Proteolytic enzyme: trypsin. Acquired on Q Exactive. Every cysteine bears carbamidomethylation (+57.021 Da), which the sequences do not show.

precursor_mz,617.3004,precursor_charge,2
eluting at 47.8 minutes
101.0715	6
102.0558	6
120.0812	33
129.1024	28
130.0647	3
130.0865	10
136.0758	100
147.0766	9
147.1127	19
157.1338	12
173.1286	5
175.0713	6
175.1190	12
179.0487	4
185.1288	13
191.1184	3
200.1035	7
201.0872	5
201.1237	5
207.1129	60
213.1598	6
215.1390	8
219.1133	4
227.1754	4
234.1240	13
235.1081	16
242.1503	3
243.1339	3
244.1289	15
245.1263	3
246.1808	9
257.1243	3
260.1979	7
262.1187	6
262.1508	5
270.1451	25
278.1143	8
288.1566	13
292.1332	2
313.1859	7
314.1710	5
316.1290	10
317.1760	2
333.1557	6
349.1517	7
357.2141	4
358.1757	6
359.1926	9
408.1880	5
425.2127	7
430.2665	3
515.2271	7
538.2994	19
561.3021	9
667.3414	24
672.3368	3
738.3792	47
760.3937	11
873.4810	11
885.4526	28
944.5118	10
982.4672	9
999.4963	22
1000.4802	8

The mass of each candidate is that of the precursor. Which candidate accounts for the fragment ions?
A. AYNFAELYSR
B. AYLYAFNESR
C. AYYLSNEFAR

(A)
Counting the matched b and y ions gives 10 for A, 4 for B and 3 for C.

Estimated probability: 99%
Fragment assignments:
136.0758: imm Y
207.1129: a2
738.3792: y6
120.0812: imm F
885.4526: y7
667.3414: y5
999.4963: y8
538.2994: y4
235.1081: b2
234.1240: internal NF-CO
175.1190: y1
982.4672: y8-NH3
215.1390: internal EL-CO
278.1143: internal YN
349.1517: b3
425.2127: y3
102.0558: imm E
333.1557: internal NFA
262.1187: internal NF
201.0872: internal AE
408.1880: y3-NH3
262.1508: y2
314.1710: internal AEL
219.1133: internal FA
191.1184: internal FA-CO
245.1263: y2-NH3
243.1339: internal EL
Probably co-isolated: SSLAIAQWEVK, 2+, precursor 616.34. Ions: y1 147.1127, b2 175.0713, y2 246.1808, b3 288.1566, b4 359.1926, y4 561.3021, y7 873.4810